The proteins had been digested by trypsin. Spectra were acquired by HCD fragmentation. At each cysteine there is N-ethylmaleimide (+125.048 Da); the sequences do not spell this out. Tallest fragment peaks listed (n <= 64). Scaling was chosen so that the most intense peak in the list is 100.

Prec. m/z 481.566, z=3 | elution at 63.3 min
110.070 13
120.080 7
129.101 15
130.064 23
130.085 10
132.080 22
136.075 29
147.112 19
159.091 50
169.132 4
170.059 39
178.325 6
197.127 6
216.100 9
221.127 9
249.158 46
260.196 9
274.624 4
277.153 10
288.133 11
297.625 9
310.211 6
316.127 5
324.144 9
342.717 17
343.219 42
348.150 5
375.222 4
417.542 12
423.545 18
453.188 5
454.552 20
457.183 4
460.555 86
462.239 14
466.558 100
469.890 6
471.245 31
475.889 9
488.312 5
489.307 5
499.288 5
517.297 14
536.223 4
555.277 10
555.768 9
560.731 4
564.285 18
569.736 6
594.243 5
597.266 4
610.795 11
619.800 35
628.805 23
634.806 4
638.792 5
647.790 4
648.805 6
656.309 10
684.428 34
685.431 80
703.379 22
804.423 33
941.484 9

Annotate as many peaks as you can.
ion	m/z
y1+ +K	147.112
y2+ +L	260.196
y4+ +EQ	517.297
y5+ +W	703.379
y6+ +T	804.423
y7+ +H	941.484
y7++	471.245
y8++ +W	564.285
y9++ +E	628.805
b2+ +WE	316.127
y1-H2O+	129.101
y1-NH3+	130.085
y4-H2O+	499.288
y7-H2O++	462.239
y8-H2O++	555.277
y8-NH3++	555.768
y9-H2O++	619.800
a2+	288.133
prec-NH3+++	475.889
internal-EWH	453.188
imm H	110.070
imm W	159.091

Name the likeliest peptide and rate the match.
WEWHTWEQLK
Match probability: 99%